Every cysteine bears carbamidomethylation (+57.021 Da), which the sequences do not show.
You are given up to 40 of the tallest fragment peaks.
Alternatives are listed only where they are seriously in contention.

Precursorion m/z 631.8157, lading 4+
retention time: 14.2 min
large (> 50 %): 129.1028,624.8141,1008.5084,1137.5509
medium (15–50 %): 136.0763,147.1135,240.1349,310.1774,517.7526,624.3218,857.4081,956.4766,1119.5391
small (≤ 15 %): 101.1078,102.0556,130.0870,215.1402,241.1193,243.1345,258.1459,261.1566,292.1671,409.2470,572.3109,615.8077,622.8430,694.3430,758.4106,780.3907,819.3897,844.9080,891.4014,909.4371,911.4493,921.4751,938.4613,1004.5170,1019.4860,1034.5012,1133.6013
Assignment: KAQHELEEAEERADIAESQVNK
Confidence: 60%
Other candidates: anything else (confidence 40%)
Measured neutral mass: 2523.234 Da
Explained peaks: a1 101.1078, imm E 102.0556, y1-H2O 129.1028, y1-NH3 130.0870, y1 147.1135, y2 261.1566, y14^2+ 780.3907, y15^2+ 844.9080, y16^2+ 909.4371, b9-NH3 1019.4860

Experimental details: The sample under study is from Mus musculus. For digestion, trypsin was used. Which instrument and fragmentation? Orbitrap Exploris 480 and HCD.